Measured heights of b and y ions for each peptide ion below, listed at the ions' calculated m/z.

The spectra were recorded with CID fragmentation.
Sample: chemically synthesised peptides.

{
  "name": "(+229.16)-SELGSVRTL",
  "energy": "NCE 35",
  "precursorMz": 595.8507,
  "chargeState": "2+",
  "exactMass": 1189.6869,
  "productMz": [233.150, 317.202, 389.251, 446.245, 479.780, 488.319, 530.303, 559.329, 575.351, 616.350, 632.373, 703.382, 745.457, 802.451, 874.499],
  "I": [5, 11, 3, 41, 100, 32, 38, 22, 8, 14, 22, 32, 43, 24, 14],
  "annotation": ["y2", "b1", "y3", "b2", "b7^2", "y4", "b8^2", "b3", "y5", "b4", "y6", "b5", "y7", "b6", "y8"]
}

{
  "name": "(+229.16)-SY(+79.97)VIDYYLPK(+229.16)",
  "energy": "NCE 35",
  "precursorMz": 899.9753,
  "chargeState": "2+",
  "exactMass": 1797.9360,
  "productMz": [317.202, 376.276, 473.328, 560.232, 586.413, 659.300, 749.476, 772.384, 887.411, 912.539, 1027.566, 1050.475, 1140.650, 1213.538, 1239.719, 1326.622, 1423.675, 1482.748],
  "I": [1, 13, 100, 3, 21, 9, 15, 16, 55, 41, 12, 18, 7, 37, 4, 69, 1, 1],
  "annotation": ["b1", "y1", "y2", "b2", "y3", "b3", "y4", "b4", "b5", "y5", "y6", "b6", "y7", "b7", "y8", "b8", "b9", "y9"]
}

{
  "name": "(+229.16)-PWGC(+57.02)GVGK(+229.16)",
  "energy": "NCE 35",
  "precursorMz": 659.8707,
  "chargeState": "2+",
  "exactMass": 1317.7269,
  "productMz": [327.223, 375.212, 376.276, 433.297, 513.302, 532.366, 570.324, 589.387, 730.354, 749.418, 787.376, 806.439, 886.444, 943.466, 992.518],
  "I": [2, 1, 23, 65, 40, 16, 30, 54, 27, 37, 24, 100, 40, 17, 32],
  "annotation": ["b1", "y5^2", "y1", "y2", "b2", "y3", "b3", "y4", "b4", "y5", "b5", "y6", "b6", "b7", "y7"]
}

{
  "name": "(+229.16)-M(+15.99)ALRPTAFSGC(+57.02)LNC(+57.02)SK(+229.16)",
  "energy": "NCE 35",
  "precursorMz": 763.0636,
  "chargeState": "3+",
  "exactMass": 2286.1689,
  "productMz": [463.308, 623.338, 719.363, 737.381, 956.457, 1067.518],
  "I": [33, 33, 33, 100, 33, 67],
  "annotation": ["y2", "y3", "b11^2", "y4", "b15^2", "y7"]
}

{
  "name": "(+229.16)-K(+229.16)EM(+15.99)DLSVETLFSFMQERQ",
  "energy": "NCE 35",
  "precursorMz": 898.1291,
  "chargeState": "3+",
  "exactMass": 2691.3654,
  "productMz": [303.178, 358.739, 432.220, 489.770, 546.312, 560.279, 587.428, 589.828, 593.290, 639.362, 691.319, 703.884, 708.335, 716.471, 754.408, 757.869, 801.385, 810.950, 838.388, 857.927, 863.506, 884.484, 915.441, 925.420, 928.000, 978.533, 1001.534, 1053.479, 1067.054, 1072.488, 1091.617, 1131.083, 1178.649, 1185.572, 1195.605, 1273.655, 1286.620, 1415.662, 1514.731, 1601.763, 1714.847],
  "I": [6, 6, 6, 24, 9, 12, 3, 15, 3, 24, 24, 33, 9, 3, 48, 3, 52, 100, 42, 18, 21, 18, 6, 52, 12, 9, 3, 3, 9, 76, 9, 6, 3, 21, 15, 21, 24, 15, 3, 3, 9],
  "annotation": ["y2", "b2^2", "y3", "b4^2", "b5^2", "y4", "b1", "b6^2", "y9^2", "b7^2", "y5", "b8^2", "y11^2", "b2", "b9^2", "y12^2", "y13^2", "b10^2", "y6", "y14^2", "b3", "b11^2", "y15^2", "y7", "b12^2", "b4", "b13^2", "y17^2", "b14^2", "y8", "b5", "b15^2", "b6", "y9", "b16^2", "b17^2", "y10", "y11", "y12", "y13", "y14"]
}

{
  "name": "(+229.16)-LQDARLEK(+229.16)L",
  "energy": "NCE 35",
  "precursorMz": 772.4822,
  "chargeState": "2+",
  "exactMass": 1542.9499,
  "productMz": [343.254, 471.313, 479.816, 489.360, 528.306, 537.329, 586.340, 601.359, 618.402, 657.377, 706.935, 731.486, 813.478, 887.588, 926.562, 958.625, 1055.605, 1073.652, 1201.710],
  "I": [9, 9, 41, 26, 3, 4, 100, 6, 5, 5, 45, 12, 6, 2, 2, 98, 22, 6, 8],
  "annotation": ["b1", "b2", "y6^2", "y2", "b7^2", "y7^2", "b3", "y8^2", "y3", "b4", "b8^2", "y4", "b5", "y5", "b6", "y6", "b7", "y7", "y8"]
}

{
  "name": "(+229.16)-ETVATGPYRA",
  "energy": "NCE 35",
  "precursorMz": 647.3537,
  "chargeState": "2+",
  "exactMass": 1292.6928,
  "productMz": [359.213, 460.260, 506.272, 559.329, 563.294, 602.830, 630.366, 664.341, 731.414, 735.378, 788.435, 834.447, 935.495, 1048.551],
  "I": [56, 44, 11, 67, 33, 100, 100, 33, 67, 61, 83, 39, 94, 28],
  "annotation": ["b1", "b2", "y4", "b3", "y5", "b9^2", "b4", "y6", "b5", "y7", "b6", "y8", "y9", "b8"]
}

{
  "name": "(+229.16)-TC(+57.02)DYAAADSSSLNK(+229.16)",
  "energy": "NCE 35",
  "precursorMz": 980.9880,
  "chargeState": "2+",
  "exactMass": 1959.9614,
  "productMz": [331.218, 376.276, 490.319, 491.249, 603.403, 606.275, 690.435, 769.339, 777.467, 840.376, 864.499, 911.413, 982.450, 1050.563, 1097.477, 1121.600, 1184.509, 1192.637, 1271.541, 1355.700, 1358.573, 1470.727, 1471.657, 1585.700, 1630.758],
  "I": [3, 10, 13, 6, 6, 95, 10, 18, 9, 26, 100, 34, 2, 23, 86, 25, 7, 16, 4, 76, 5, 5, 10, 8, 8],
  "annotation": ["b1", "y1", "y2", "b2", "y3", "b3", "y4", "b4", "y5", "b5", "y6", "b6", "b7", "y8", "b8", "y9", "b9", "y10", "b10", "y11", "b11", "y12", "b12", "b13", "y13"]
}

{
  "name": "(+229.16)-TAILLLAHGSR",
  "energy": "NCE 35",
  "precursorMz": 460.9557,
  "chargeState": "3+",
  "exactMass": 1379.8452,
  "productMz": [175.119, 228.619, 262.151, 264.138, 319.172, 320.680, 331.218, 377.222, 402.255, 433.764, 456.231, 490.306, 515.339, 525.825, 527.268, 531.847, 560.358, 603.874, 628.423, 640.353, 741.507, 753.437, 854.591, 925.628],
  "I": [9, 38, 4, 19, 51, 36, 2, 57, 6, 15, 55, 9, 53, 2, 100, 30, 26, 11, 94, 60, 96, 13, 13, 17],
  "annotation": ["y1", "y4^2", "y2", "y5^2", "y3", "y6^2", "b1", "y7^2", "b2", "y8^2", "y4", "y9^2", "b3", "y10^2", "y5", "b8^2", "b9^2", "b10^2", "b4", "y6", "b5", "y7", "b6", "b7"]
}

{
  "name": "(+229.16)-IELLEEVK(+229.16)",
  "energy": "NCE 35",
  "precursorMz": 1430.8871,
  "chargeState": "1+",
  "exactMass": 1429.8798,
  "productMz": [472.297, 475.344, 585.381, 604.387, 698.465, 733.429, 827.508, 846.513, 956.550, 959.597, 1055.619, 1088.640],
  "I": [28, 22, 33, 26, 37, 17, 50, 17, 100, 22, 57, 17],
  "annotation": ["b2", "y2", "b3", "y3", "b4", "y4", "b5", "y5", "b6", "y6", "b7", "y7"]
}